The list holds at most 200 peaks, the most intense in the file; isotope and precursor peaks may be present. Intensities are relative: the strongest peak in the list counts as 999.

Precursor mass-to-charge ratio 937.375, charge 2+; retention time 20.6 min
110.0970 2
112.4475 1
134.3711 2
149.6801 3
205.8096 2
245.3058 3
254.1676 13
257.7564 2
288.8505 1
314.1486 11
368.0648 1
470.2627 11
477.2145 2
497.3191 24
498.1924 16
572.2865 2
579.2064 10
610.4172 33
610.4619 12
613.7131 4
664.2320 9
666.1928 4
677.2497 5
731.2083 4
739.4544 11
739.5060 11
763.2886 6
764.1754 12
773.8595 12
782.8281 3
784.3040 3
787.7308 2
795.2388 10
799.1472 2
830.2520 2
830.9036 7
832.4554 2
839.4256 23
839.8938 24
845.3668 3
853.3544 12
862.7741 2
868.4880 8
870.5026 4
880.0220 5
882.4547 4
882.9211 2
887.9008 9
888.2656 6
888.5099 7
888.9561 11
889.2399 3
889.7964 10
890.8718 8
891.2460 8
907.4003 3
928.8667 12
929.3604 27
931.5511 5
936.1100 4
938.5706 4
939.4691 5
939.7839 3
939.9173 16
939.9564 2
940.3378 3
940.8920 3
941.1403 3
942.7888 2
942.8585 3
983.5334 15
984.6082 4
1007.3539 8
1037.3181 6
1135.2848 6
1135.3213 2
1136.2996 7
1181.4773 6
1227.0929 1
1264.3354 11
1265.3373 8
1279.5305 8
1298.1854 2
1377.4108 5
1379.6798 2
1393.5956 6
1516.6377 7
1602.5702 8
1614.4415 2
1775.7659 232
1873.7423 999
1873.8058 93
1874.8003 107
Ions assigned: y4 (497.32), y6 +EL (739.45), y7 +E (868.49), y11 (1393.60), b3 +NQA (314.15), b9 (1135.28), b10 +E (1264.34), b11 +L (1377.41), b13 +PK (1602.57), b5-H3PO4 (498.19), b9-H3PO4 (1037.32), parent-NH3++ (928.87), parent (1873.74), parent-NH3++ M+1 (929.36), b10 M+1 (1265.34)
Best match: NQAS(ph)DS(ph)ENEELPKPR
Estimated probability: 0.90
Modified residues: phosphorylation on S4 and phosphorylation on S6
Chemical formula: C69H114N22O35P2
Calculated monoisotopic mass: 1872.7292 Da
Intensity explained: 57%
Observed mass: 1872.735 Da
Stretches of unproven order: N1-A3, D5-N8, P12-K13, P14-R15

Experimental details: This sample is of Homo sapiens origin. Sample conditions: strain: HEK293T; material: cell lysate; extract: TiO2 phosphopeptide enrichment. Digestion was done with trypsin.